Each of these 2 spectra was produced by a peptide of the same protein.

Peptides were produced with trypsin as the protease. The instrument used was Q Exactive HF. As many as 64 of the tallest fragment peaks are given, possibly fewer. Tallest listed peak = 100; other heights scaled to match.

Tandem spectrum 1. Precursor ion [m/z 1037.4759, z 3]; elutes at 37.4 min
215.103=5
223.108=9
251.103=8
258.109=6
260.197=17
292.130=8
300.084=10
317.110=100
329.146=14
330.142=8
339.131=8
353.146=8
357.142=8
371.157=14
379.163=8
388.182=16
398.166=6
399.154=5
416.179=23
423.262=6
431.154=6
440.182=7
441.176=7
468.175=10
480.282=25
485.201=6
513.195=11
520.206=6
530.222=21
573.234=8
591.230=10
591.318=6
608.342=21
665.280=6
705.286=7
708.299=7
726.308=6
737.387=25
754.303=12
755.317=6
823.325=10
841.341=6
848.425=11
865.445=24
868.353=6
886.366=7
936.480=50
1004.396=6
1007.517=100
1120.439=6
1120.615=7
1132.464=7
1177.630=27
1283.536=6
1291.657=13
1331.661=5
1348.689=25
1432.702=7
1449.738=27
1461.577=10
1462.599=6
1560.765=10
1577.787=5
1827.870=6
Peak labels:
| m/z | ion |
|---|---|
| 260.197 | y2 |
| 423.262 | y3 |
| 480.282 | y4 |
| 608.342 | y5 |
| 737.387 | y6 |
| 865.445 | y7 |
| 936.480 | y8 |
| 1007.517 | y9 |
| 1120.615 | y10 |
| 1177.630 | y11 |
| 1291.657 | y12 |
| 1348.689 | y13 |
| 1449.738 | y14 |
| 1577.787 | y15 |
| 1827.870 | y17 |
| 317.110 | b3 |
| 416.179 | b4 |
| 530.222 | b5 |
| 886.366 | b9 |
| 1283.536 | b12 |
| 591.318 | y5-NH3 |
| 848.425 | y7-NH3 |
| 1331.661 | y13-NH3 |
| 1432.702 | y14-NH3 |
| 1560.765 | y15-NH3 |
| 300.084 | b3-NH3 |
| 398.166 | b4-H2O |
| 399.154 | b4-NH3 |
| 513.195 | b5-NH3 |
| 868.353 | b9-H2O |
| 388.182 | a4 |
| 215.103 | internal-DV |
| 223.108 | internal-SY-CO |
| 251.103 | internal-SY |
| 258.109 | internal-QE |
| 292.130 | internal-YQ |
| 329.146 | internal-NDV |
| 330.142 | internal-TGNG |
| 357.142 | internal-PDGS |
| 379.163 | internal-SYQ |
| 485.201 | internal-SYAY |
| 520.206 | internal-PDGSY |
Proposed sequence: SNDVNPDGSYAYSYQTGNGIAAQEQGYLK (prob. 99%)

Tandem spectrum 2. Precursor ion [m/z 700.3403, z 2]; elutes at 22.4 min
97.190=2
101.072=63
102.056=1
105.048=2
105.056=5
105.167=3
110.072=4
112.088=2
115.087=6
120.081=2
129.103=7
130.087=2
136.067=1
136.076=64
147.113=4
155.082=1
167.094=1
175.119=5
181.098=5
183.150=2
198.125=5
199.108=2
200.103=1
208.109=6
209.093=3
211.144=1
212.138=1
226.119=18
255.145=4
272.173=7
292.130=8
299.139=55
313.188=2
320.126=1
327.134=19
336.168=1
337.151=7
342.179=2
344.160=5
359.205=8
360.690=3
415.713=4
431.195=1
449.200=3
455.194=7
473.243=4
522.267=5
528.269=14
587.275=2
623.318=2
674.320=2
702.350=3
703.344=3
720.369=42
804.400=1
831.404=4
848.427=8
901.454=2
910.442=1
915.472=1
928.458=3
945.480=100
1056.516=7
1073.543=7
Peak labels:
| m/z | ion |
|---|---|
| 175.119 | y1 |
| 272.173 | y2 |
| 359.205 | y3 |
| 522.267 | y4 |
| 623.318 | y5 |
| 720.369 | y6 |
| 360.690 | y6^2 |
| 848.427 | y7 |
| 945.480 | y8 |
| 473.243 | y8^2 |
| 1073.543 | y9 |
| 327.134 | b2 |
| 455.194 | b3 |
| 255.145 | y2-NH3 |
| 342.179 | y3-NH3 |
| 703.344 | y6-NH3 |
| 831.404 | y7-NH3 |
| 415.713 | y7-H2O^2 |
| 928.458 | y8-NH3 |
| 1056.516 | y9-NH3 |
| 528.269 | y9-H2O^2 |
| 299.139 | a2 |
| 181.098 | internal-PT-H2O |
| 198.125 | internal-QP-CO |
| 199.108 | internal-PT |
| 226.119 | internal-QP |
| 292.130 | internal-YQ |
| 674.320 | internal-PQPTYS |
| 101.072 | immonium Q |
| 112.088 | immonium R-NH3 |
| 136.076 | immonium Y |
Proposed sequence: YYQPQPTYSPR (prob. 99%)

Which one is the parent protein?
Endocuticle structural glycoprotein Abd-2 (Abd-2, A0A222NTA3, Locusta migratoria).

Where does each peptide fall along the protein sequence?
YYQPQPTYSPR (23-33), SNDVNPDGSYAYSYQTGNGIAAQEQGYLK (42-70).

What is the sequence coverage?
They cover 40 of 152 residues (26%).